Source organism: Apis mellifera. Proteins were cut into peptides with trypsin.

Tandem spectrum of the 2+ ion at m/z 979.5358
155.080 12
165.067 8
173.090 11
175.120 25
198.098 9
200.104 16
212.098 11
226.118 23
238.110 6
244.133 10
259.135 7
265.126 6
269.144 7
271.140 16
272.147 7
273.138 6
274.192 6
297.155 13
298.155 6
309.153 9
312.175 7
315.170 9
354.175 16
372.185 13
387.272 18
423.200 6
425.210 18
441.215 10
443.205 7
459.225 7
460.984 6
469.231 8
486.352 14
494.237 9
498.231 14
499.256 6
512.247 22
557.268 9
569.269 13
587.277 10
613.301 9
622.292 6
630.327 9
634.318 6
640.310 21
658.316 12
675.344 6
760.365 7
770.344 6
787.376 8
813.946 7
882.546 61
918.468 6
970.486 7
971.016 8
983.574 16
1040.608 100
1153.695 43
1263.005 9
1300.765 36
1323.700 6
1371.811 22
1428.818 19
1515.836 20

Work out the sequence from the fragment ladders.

Neutral precursor mass: 1957.057 Da, from m/z 979.5358 at charge 2+.

Here is the y series, read from the C-terminus and starting from water plus a proton (19.018):
y1 175.120: +156.102 = R
y2 274.192: +99.072 = V
y3 387.272: +113.080 = L/I
y4 486.352: +99.080 = V
y? 882.546: +396.194 = an unread stretch
y? 983.574: +101.028 = T
y? 1040.608: +57.034 = G
y? 1153.695: +113.087 = L/I
y? 1300.765: +147.070 = F
y? 1371.811: +71.046 = A
y? 1428.818: +57.007 = G
y? 1515.836: +87.018 = S
From the last y ion to the whole peptide (MH+): 442.23 = an unread stretch

b series from the N-terminal end, starting value H+ (1.007):
b? 244.133: +243.126 = tentatively D + K, or R + S, order unknown
b? 315.170: +71.037 = A
b? 372.185: +57.015 = G
b? 587.277: +215.092 = tentatively N + T, or Q + S, order unknown
b? 658.316: +71.039 = A
b? 918.468: +260.152 = tentatively F + L/I, order unknown

Given the precursor mass, the b ion at 372.185 and the y ion at 1515.836 break bonds that are 71.05 apart: A

Combined: [243.126 Da]AGASGAFLGT[396.194 Da]VLVR. These steps give only the mass of each gap. L is written for L/I.

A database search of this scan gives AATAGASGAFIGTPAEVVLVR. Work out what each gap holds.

243.126 = AAT (calculated 243.122)
396.194 = PAEV (calculated 396.201)
Calculated mass 1957.063 Da; observed 1957.057 Da.

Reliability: 99%
Interpreted peaks: 155.080 = internal AT-H2O, 173.090 = internal AT, 175.120 = y1, 200.104 = internal AGA, 226.118 = b3-H2O, 244.133 = b3, 274.192 = y2, 297.155 = b4-H2O, 298.155 = b4-H2O isotope, 315.170 = b4, 354.175 = b5-H2O, 372.185 = b5, 387.272 = y3, 425.210 = b6-H2O, 486.352 = y4, 512.247 = b7-H2O, 569.269 = b8-H2O, 587.277 = b8, 630.327 = a9, 640.310 = b9-H2O, 658.316 = b9, 787.376 = b10-H2O, 813.946 = y17-NH3++, 882.546 = y8, 918.468 = b11, 971.016 = p-NH3++, 983.574 = y9, 1040.608 = y10, 1153.695 = y11, 1300.765 = y12, 1371.811 = y13, 1428.818 = y14, 1515.836 = y15